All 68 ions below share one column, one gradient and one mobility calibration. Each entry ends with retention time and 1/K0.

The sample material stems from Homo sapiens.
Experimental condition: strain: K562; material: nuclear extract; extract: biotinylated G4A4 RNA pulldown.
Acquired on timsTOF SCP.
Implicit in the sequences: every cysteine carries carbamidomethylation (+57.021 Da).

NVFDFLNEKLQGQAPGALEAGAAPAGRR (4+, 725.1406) RT 35.4 min; 1/K0 = 1.006
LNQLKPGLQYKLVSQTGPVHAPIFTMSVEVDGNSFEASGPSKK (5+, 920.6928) RT 31.6 min; 1/K0 = 1.140
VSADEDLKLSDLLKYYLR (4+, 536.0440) RT 42.1 min; 1/K0 = 0.851
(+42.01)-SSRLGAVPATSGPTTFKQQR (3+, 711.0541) RT 18.9 min; 1/K0 = 0.951
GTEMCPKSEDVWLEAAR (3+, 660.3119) RT 25.8 min; 1/K0 = 0.908
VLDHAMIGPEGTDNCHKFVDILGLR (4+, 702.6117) RT 30.9 min; 1/K0 = 0.953
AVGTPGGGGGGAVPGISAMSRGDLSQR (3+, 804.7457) RT 23.4 min; 1/K0 = 1.041
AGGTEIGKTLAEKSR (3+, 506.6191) RT 13.1 min; 1/K0 = 0.805
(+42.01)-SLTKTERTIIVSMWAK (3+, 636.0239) RT 37.3 min; 1/K0 = 0.820
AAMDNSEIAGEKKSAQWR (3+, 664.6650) RT 15.3 min; 1/K0 = 0.910
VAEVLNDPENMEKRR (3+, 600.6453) RT 16.1 min; 1/K0 = 0.850
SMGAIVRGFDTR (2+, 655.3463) RT 22.9 min; 1/K0 = 0.990
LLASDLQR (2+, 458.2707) RT 17.7 min; 1/K0 = 0.800
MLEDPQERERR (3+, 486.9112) RT 9.6 min; 1/K0 = 0.747
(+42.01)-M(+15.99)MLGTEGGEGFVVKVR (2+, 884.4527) RT 31.2 min; 1/K0 = 1.154
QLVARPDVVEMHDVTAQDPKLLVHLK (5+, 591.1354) RT 26.4 min; 1/K0 = 0.940
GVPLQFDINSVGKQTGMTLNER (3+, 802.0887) RT 32.1 min; 1/K0 = 0.927
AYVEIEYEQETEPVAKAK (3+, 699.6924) RT 21.6 min; 1/K0 = 0.957
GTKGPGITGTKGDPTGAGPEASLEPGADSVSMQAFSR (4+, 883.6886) RT 25.4 min; 1/K0 = 1.097
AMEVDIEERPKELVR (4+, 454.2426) RT 20.3 min; 1/K0 = 0.775
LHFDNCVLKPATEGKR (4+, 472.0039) RT 17.0 min; 1/K0 = 0.796
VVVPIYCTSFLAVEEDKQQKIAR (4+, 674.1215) RT 30.7 min; 1/K0 = 0.907
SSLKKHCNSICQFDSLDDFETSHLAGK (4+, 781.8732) RT 23.9 min; 1/K0 = 1.018
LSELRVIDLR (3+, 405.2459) RT 25.7 min; 1/K0 = 0.723
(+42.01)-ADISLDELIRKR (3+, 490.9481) RT 32.0 min; 1/K0 = 0.754
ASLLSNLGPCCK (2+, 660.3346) RT 25.6 min; 1/K0 = 0.950
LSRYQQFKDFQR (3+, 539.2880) RT 17.2 min; 1/K0 = 0.822
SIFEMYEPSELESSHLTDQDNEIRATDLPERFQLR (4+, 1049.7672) RT 36.0 min; 1/K0 = 0.981
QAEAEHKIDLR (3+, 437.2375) RT 10.8 min; 1/K0 = 0.753
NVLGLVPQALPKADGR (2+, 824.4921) RT 28.5 min; 1/K0 = 1.127
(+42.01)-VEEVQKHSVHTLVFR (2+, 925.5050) RT 23.3 min; 1/K0 = 1.157
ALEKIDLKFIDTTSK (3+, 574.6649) RT 26.5 min; 1/K0 = 0.794
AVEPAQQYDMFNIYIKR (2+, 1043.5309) RT 32.1 min; 1/K0 = 1.222
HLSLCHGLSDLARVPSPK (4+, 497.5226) RT 23.0 min; 1/K0 = 0.839
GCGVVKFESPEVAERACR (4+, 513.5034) RT 18.2 min; 1/K0 = 0.818
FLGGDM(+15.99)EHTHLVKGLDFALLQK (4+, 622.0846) RT 29.9 min; 1/K0 = 0.934
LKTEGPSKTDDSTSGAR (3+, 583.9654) RT 6.5 min; 1/K0 = 0.804
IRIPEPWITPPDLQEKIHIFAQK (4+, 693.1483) RT 35.7 min; 1/K0 = 0.909
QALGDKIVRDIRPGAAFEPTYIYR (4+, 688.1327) RT 28.7 min; 1/K0 = 0.987
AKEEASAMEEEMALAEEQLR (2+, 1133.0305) RT 33.9 min; 1/K0 = 1.228
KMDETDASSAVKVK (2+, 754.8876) RT 11.5 min; 1/K0 = 0.982
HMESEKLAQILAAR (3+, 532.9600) RT 24.1 min; 1/K0 = 0.837
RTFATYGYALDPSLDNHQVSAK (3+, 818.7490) RT 24.4 min; 1/K0 = 1.031
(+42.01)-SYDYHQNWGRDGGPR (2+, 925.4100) RT 18.9 min; 1/K0 = 1.135
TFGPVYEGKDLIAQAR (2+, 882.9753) RT 26.7 min; 1/K0 = 1.161
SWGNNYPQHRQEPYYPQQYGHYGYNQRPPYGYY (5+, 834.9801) RT 24.5 min; 1/K0 = 0.977
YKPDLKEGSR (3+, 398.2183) RT 8.9 min; 1/K0 = 0.716
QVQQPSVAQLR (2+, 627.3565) RT 17.9 min; 1/K0 = 0.930
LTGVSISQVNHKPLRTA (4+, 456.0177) RT 16.9 min; 1/K0 = 0.792
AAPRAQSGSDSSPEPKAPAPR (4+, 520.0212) RT 8.9 min; 1/K0 = 0.860
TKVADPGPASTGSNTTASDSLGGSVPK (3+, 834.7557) RT 16.6 min; 1/K0 = 0.972
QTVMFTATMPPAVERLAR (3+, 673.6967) RT 32.4 min; 1/K0 = 0.972
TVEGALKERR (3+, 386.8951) RT 9.0 min; 1/K0 = 0.691
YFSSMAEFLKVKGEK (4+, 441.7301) RT 27.6 min; 1/K0 = 0.770
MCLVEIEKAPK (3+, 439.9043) RT 21.1 min; 1/K0 = 0.782
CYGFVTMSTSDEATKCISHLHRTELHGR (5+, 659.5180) RT 22.8 min; 1/K0 = 0.901
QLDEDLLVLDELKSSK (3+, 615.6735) RT 34.2 min; 1/K0 = 0.902
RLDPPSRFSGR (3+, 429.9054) RT 12.9 min; 1/K0 = 0.761
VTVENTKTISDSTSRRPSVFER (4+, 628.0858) RT 16.9 min; 1/K0 = 0.887
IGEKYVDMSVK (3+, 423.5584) RT 18.3 min; 1/K0 = 0.759
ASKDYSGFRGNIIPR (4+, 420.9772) RT 18.8 min; 1/K0 = 0.758
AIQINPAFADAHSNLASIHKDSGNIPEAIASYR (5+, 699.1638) RT 30.3 min; 1/K0 = 0.961
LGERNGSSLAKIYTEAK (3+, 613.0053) RT 18.5 min; 1/K0 = 0.911
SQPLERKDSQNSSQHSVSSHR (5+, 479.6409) RT 5.8 min; 1/K0 = 0.733
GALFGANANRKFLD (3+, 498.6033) RT 24.8 min; 1/K0 = 0.743
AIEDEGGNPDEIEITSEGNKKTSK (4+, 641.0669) RT 16.8 min; 1/K0 = 0.877
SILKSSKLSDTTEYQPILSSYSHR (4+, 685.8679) RT 23.9 min; 1/K0 = 0.930
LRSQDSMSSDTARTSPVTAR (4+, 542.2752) RT 12.0 min; 1/K0 = 0.875